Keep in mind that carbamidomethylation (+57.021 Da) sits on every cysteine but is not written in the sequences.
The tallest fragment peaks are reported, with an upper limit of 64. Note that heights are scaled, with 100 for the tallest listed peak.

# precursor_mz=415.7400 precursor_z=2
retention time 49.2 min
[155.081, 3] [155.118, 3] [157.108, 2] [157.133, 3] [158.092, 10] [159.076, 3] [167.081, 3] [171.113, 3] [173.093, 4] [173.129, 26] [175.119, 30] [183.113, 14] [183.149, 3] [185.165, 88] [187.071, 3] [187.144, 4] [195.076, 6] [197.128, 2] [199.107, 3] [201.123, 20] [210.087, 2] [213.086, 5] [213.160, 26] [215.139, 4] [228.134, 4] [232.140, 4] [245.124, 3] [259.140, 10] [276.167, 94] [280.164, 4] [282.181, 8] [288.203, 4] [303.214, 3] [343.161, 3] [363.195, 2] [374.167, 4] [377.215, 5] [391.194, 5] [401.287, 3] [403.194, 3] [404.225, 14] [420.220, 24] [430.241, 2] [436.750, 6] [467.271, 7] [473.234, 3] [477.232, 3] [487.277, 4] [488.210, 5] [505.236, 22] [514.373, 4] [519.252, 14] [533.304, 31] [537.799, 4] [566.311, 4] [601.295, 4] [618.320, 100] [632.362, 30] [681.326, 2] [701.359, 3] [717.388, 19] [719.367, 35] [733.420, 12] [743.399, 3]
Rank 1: LVLNDTR
Assignment confidence: 95%
Elemental formula: C35H63N11O12
Theoretical neutral mass: 829.4658 Da
Matched intensity: 54%
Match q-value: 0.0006
Measured neutral mass: 829.465 Da
Matched peaks: 175.119 [y1]; 276.167 [y2]; 391.194 [y3]; 505.236 [y4]; 618.320 [y5]; 717.388 [y6]; 213.160 [b2]; 157.108 [y1-H2O]; 158.092 [y1-NH3]; 259.140 [y2-NH3]; 374.167 [y3-NH3]; 488.210 [y4-NH3]; 601.295 [y5-NH3]; 185.165 [a2]; 228.134 [int. LN]; 343.161 [int. LND]

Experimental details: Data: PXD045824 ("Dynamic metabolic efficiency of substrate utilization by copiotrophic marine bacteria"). Organisms in this study: Alteromonas macleodii and Ruegeria pomeroyi DSS-3. Experimental condition: strain: DSS-3; material: cells; medium: acetate. Proteolysis: trypsin. Spectrometer: Orbitrap Fusion.